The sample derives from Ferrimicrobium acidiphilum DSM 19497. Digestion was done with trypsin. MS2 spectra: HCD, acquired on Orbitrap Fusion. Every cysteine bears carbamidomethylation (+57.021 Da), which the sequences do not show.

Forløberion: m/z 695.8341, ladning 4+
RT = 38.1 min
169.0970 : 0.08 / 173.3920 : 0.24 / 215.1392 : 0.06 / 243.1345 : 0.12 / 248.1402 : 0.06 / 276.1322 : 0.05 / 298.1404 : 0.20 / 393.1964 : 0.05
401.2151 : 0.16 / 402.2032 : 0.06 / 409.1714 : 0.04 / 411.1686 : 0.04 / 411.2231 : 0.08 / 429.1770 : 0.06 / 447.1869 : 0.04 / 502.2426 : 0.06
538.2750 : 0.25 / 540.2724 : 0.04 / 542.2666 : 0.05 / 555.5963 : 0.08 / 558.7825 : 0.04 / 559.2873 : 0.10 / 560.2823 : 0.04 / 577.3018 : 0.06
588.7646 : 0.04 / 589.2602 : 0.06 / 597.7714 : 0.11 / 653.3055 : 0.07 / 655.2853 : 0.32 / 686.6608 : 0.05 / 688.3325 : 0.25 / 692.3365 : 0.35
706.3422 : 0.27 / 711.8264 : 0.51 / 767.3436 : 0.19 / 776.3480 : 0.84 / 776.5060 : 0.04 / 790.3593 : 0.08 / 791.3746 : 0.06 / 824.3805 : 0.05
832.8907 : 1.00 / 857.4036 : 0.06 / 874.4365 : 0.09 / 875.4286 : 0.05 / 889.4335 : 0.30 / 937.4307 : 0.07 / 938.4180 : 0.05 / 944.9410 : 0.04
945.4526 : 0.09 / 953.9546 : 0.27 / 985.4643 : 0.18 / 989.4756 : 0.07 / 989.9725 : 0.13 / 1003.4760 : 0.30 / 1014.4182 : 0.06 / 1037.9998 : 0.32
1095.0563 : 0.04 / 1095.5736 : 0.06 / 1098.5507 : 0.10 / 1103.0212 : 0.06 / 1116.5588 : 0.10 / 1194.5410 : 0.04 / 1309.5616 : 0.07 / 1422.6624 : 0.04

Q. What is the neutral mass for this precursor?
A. Neutral mass: 2779.307 Da; formula: (m/z − 1.00728) × 4.

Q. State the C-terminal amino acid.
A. R, arginine.

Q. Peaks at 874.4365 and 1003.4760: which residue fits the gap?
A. The difference is 129.0395, which corresponds to glutamate (E), residue mass 129.0426.

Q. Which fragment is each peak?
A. 169.0970 [PA internal] | 215.1392 [LE-28 internal] | 243.1345 [LE internal] | 248.1402 [a2] | 276.1322 [b2] | 298.1404 [EPA internal] | 401.2151 [y3] | 411.2231 [LEPA internal] | 447.1869 [b4-17] | 538.2750 [y4] | 555.5963 [y13(3+)] | 559.2873 [b5-18] | 577.3018 [b5] | 588.7646 [y9-18(2+)] | 589.2602 [y9-17(2+)] | 597.7714 [y9(2+)] | 653.3055 [y5] | 655.2853 [y10(2+)] | 688.3325 [b6-18] | 692.3365 [y17(3+)] | 706.3422 [b6] | 711.8264 [y11(2+)] | 767.3436 [y12-18(2+)] | 776.3480 [y12(2+)] | 790.3593 [y6] | 824.3805 [y13-17(2+)] | 832.8907 [y13(2+)] | 857.4036 [b8-17] | 874.4365 [b8] | 889.4335 [y14(2+)] | 937.4307 [y7] | 944.9410 [y15-18(2+)] | 953.9546 [y15(2+)] | 985.4643 [b9-18] | 989.4756 [y16(2+)] | 989.9725 [y16(2+)+i] | 1003.4760 [b9] | 1037.9998 [y17(2+)] | 1098.5507 [b10-18] | 1116.5588 [b10] | 1194.5410 [y9] | 1309.5616 [y10]

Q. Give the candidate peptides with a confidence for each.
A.
1. QFTSLEPAEIIEIDQEFHDHPER | 99%

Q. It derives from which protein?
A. Tyrosine--tRNA ligase (tyrS1, A0A0D8FRA5), residues 267 to 289.